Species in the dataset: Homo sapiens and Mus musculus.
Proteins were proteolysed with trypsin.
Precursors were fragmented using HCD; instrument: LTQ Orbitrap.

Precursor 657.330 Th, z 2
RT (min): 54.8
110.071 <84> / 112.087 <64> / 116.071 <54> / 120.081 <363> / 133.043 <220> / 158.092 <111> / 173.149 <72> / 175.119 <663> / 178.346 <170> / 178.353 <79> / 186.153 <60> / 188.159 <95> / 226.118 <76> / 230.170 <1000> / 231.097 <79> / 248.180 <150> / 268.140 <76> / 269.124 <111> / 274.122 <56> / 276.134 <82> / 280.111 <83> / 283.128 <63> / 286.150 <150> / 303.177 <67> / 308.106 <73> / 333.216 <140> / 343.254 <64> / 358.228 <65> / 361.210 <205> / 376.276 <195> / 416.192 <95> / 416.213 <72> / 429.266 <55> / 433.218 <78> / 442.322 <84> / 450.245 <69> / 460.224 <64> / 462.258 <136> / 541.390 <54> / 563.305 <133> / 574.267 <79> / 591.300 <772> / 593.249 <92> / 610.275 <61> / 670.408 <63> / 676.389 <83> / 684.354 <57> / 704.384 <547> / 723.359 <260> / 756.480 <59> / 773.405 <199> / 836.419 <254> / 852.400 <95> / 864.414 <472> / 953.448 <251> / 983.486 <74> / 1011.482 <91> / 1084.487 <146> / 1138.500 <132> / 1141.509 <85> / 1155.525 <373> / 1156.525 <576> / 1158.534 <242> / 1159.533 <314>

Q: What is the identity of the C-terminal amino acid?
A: Arginine, R.

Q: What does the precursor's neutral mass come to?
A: (m/z − 1.00728) × 2 = 1312.645 Da.

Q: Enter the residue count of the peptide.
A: 8 residues long.

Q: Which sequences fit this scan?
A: [+229.1629]-MTELC[+57.0215]FQR
Est. probability: 99%

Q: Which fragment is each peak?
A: 175.119 y1, 303.177 y2, 450.245 y3, 610.275 y4, 723.359 y5, 852.400 y6, 953.448 y7, 361.210 b1, 462.258 b2, 591.300 b3, 704.384 b4, 864.414 b5, 1011.482 b6, 158.092 y1-NH3, 286.150 y2-NH3, 433.218 y3-NH3, 593.249 y4-NH3, 333.216 a1, 563.305 a3, 676.389 a4, 836.419 a5, 983.486 a6, 231.097 int(TE), 274.122 int(LC[+57.0215]), 276.134 int(FQ), 280.111 int(C[+57.0215]F-CO), 308.106 int(C[+57.0215]F), 112.087 imm. R-NH3, 120.081 imm. F, 133.043 imm. C(cam), 230.170 cleaved tag

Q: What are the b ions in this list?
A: b1, b2, b3, b4, b5 and b6.

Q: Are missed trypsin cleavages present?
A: None present.

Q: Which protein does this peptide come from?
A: Mitochondrial import inner membrane translocase subunit Tim10 B (TIMM10B, Q9Y5J6, Homo sapiens), residues 24 to 31; it is shared, with other genes numbering 2.